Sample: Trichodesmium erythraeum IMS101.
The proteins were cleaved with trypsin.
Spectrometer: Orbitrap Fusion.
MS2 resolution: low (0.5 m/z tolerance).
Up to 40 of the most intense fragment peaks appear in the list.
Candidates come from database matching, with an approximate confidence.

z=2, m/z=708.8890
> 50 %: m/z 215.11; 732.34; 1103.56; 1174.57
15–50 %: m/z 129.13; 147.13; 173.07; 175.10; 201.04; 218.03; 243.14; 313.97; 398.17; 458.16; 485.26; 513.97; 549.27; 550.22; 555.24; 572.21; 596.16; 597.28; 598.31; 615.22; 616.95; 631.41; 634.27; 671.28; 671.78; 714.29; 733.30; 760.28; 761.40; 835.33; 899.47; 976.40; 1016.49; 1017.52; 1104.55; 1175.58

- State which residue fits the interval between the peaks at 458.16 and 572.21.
  For a gap of 114.05, the match is asparagine (N), with residue mass 114.04.

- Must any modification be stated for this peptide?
  No, none to report.

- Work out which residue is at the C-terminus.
  Arginine, i.e. R.

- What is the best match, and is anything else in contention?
  IEASGNITLETIR
How sure: 99%

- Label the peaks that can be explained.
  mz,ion
175.10,y1 +R
631.41,y5
732.34,y6 +T
1016.49,y9 +GNI
1103.56,y10 +S
1174.57,y11 +A
243.14,b2 +IE
458.16,b5 +ASG
572.21,b6 +N
899.47,b9 +ITL
714.29,y6-H2O
555.24,b6-NH3
215.11,a2
733.30,y6 isotope
1017.52,y9 isotope
1104.55,y10 isotope
1175.58,y11 isotope

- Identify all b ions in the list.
  b2, b5, b6 and b9.

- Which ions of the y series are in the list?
  y1, y5, y6, y9, y10 and y11.

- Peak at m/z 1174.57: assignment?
  m/z 1174.57 corresponds to y11, i.e. the last 11 residues (ASGNITLETIR), charge 1+.